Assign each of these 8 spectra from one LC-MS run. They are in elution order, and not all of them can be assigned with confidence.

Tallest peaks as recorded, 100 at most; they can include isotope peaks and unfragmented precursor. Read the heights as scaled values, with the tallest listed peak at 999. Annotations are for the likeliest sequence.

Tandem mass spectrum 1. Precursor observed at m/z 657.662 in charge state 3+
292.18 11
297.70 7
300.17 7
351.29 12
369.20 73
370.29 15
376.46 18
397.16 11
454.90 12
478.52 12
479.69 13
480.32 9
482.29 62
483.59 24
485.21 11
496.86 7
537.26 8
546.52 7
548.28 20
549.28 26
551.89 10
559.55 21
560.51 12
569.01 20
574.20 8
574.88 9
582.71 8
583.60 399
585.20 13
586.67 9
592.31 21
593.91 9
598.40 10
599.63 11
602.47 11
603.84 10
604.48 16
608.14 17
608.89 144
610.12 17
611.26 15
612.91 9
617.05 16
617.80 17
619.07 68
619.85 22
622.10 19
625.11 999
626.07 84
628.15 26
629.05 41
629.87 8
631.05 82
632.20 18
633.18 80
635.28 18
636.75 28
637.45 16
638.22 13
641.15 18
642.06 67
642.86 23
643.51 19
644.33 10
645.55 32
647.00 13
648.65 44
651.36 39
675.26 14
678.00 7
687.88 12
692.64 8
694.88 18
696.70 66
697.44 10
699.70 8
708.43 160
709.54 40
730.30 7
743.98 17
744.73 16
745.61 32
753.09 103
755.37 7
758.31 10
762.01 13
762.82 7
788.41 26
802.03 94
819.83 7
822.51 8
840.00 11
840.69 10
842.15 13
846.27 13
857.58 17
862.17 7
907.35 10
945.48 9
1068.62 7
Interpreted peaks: 369.20 y3, 482.29 y4, 708.43 y6, 745.61 b11++, 802.03 b12++, 583.60 b9-H3PO4++, 696.70 b11-H3PO4++, 753.09 b12-H3PO4++, 625.11 parent-H3PO4+++, 370.29 y3 isotope, 709.54 y6 isotope
First choice: [+229.1629]-AQRPPEGMS[+79.9663]PELPPR
Conf.: 75%
Competing matches: none close
Observed mass: 1969.964 Da

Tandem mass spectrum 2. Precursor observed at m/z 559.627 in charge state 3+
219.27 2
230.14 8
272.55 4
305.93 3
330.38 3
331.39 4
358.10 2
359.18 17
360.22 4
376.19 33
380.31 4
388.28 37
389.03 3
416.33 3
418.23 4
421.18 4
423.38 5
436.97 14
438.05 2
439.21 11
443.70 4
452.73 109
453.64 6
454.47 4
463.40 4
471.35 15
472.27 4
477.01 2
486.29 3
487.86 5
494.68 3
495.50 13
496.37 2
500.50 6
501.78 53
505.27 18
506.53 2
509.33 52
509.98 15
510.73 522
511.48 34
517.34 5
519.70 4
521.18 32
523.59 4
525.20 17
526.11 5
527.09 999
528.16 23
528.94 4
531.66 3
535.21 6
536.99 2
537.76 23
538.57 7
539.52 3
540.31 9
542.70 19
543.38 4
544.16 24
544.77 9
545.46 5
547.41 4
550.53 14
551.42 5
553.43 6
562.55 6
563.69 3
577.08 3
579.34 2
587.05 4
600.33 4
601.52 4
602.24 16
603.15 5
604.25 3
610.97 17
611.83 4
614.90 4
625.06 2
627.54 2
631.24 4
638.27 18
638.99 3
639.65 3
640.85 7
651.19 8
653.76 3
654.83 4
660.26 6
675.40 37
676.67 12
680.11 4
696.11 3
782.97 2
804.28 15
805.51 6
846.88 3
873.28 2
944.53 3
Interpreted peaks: none
First choice: none found
Observed mass: 1675.859 Da

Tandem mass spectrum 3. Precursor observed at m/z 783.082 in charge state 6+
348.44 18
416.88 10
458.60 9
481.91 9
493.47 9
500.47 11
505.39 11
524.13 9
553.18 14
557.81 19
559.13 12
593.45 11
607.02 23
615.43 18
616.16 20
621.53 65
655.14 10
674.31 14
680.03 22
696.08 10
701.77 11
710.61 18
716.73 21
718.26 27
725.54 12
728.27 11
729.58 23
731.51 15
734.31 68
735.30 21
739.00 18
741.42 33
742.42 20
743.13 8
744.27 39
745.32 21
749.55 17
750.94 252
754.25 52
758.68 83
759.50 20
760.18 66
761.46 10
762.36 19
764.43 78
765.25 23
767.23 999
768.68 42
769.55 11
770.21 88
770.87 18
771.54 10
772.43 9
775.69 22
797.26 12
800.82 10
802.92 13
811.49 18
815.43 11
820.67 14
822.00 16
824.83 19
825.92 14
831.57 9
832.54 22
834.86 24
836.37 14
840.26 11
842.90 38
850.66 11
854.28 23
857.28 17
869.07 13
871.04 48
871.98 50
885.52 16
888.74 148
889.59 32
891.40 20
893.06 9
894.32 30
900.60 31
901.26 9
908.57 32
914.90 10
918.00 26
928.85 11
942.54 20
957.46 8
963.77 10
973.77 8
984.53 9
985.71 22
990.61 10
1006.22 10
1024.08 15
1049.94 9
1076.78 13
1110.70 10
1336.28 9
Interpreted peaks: none
First choice: no confident match
Observed mass: 4692.448 Da

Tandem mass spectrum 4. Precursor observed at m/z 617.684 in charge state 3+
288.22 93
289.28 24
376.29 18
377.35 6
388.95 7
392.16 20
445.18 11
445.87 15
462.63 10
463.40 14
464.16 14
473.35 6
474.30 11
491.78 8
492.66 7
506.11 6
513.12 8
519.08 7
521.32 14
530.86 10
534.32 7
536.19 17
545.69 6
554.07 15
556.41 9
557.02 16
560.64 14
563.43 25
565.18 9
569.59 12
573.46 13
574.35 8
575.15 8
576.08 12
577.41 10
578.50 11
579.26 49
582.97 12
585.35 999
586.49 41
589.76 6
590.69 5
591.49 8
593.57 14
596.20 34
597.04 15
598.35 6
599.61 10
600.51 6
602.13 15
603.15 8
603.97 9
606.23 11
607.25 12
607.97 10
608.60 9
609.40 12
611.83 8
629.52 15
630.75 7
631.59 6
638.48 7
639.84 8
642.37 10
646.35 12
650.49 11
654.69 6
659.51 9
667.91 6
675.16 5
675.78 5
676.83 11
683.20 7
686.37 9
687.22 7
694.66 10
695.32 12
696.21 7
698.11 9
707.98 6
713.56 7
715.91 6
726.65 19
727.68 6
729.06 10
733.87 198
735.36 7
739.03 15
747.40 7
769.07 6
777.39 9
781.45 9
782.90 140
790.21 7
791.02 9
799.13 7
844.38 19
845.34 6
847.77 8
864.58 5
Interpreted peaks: none
First choice: not identified
Observed mass: 1850.030 Da

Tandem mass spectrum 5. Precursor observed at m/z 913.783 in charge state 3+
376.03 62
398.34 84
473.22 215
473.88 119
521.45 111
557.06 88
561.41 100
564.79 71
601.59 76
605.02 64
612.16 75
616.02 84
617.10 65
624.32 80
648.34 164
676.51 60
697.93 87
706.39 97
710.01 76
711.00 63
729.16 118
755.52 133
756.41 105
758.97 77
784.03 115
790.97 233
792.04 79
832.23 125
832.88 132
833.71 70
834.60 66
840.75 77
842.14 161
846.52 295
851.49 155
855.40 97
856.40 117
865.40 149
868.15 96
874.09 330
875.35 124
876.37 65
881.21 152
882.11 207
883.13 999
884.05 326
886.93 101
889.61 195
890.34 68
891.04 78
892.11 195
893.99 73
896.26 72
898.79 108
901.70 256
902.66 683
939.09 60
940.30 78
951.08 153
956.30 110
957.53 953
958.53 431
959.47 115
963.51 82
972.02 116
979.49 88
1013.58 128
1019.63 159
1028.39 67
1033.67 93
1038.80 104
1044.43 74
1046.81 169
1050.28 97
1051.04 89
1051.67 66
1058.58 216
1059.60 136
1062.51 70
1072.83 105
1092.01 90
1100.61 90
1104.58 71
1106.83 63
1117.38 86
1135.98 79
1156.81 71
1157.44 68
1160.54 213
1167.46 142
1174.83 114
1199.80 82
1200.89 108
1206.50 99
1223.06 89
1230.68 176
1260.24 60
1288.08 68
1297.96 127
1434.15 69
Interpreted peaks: none
First choice: unassigned
Observed mass: 2738.327 Da

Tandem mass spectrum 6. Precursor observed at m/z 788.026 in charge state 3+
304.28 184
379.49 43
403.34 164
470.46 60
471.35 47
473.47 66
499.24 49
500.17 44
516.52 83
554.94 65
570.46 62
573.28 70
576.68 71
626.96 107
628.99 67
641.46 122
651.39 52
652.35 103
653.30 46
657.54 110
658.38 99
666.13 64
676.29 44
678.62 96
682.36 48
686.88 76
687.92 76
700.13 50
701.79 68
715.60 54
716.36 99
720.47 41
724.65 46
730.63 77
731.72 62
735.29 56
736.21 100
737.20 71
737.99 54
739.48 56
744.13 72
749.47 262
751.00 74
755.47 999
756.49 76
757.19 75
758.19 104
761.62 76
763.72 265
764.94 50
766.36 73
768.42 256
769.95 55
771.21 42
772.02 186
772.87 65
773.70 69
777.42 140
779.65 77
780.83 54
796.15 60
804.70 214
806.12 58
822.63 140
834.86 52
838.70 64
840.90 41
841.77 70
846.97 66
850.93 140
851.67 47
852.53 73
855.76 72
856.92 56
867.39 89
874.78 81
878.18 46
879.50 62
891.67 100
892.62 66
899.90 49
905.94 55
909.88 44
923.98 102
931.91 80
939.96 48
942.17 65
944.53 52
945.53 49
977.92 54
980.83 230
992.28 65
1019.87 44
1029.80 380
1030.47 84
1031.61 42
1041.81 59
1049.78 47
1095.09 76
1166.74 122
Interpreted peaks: 304.28 y2, 403.34 y3, 516.52 y4, 736.21 y12++, 570.46 b4, 641.46 b5, 804.70 b6, 891.67 b7, 980.83 b16++ or b17-H3PO4++, 1029.80 b17++ or y18-H2O++, 755.47 parent-H3PO4+++, 892.62 b7 isotope
First choice: [+229.1629]-GLVAAYSGDS[+79.9663]DNEEELVER
Conf.: 55%
Competing matches: [+229.1629]-GLVAAYS[+79.9663]GDSDNEEELVER (10%)
Observed mass: 2361.056 Da

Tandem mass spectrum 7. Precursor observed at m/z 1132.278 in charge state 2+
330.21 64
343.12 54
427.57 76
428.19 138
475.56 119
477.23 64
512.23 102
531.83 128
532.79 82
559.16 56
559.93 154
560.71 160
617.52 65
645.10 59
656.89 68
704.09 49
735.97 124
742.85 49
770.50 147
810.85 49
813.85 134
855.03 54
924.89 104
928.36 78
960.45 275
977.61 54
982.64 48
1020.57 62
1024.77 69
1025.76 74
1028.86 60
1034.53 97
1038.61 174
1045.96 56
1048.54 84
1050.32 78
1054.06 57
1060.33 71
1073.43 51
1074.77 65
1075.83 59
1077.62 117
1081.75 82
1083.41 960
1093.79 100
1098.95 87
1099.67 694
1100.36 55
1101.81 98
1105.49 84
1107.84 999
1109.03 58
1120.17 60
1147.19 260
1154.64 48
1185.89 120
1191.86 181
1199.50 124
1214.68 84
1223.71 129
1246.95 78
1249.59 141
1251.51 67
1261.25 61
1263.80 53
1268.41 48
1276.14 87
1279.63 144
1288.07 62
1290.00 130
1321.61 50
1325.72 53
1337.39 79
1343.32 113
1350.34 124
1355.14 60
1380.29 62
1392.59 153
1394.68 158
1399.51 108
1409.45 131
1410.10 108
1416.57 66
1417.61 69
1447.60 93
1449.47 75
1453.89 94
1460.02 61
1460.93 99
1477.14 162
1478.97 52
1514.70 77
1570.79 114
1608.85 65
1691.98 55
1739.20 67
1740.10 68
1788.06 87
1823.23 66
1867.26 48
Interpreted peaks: none
First choice: unidentified
Observed mass: 2262.541 Da

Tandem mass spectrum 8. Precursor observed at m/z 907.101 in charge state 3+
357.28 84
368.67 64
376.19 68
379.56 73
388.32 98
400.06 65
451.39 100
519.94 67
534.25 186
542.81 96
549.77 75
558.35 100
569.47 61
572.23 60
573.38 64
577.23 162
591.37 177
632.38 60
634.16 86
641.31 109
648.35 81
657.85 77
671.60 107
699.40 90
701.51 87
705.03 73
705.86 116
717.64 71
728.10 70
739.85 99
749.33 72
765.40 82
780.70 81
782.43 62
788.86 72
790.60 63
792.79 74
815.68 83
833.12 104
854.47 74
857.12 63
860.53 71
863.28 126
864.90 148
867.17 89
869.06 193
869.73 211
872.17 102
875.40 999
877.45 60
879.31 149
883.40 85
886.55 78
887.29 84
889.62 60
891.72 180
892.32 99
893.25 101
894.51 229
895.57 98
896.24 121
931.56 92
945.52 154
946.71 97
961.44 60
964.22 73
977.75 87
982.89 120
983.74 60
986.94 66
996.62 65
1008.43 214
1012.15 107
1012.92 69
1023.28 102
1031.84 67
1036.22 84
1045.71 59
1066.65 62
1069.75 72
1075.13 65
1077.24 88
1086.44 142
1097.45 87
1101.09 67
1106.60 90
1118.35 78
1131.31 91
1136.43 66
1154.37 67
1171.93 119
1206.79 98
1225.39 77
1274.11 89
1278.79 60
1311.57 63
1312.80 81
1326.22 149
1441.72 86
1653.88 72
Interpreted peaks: none
First choice: no confident match
Observed mass: 2718.281 Da

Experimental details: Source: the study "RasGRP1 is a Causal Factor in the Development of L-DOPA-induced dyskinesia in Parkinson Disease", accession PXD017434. Sample origin: Mus musculus. Striatum lysed in RIPA, acetone precipitated, reduced/alkylated, trypsin digested, TMT labelled and pooled; phosphopeptides enriched with Fe-NTA; nanoLC on PepMap C18 (240 min gradient), Orbitrap Fusion SPS-MS3. Conditions of this sample: material: striatum; treatment: L-DOPA; extract: phosphopeptide enrichment (Fe-NTA). Digestion protease: trypsin. Acquisition details: instrument Orbitrap Fusion, fragmentation CID. Expect fragment mass errors of up to 0.5 m/z.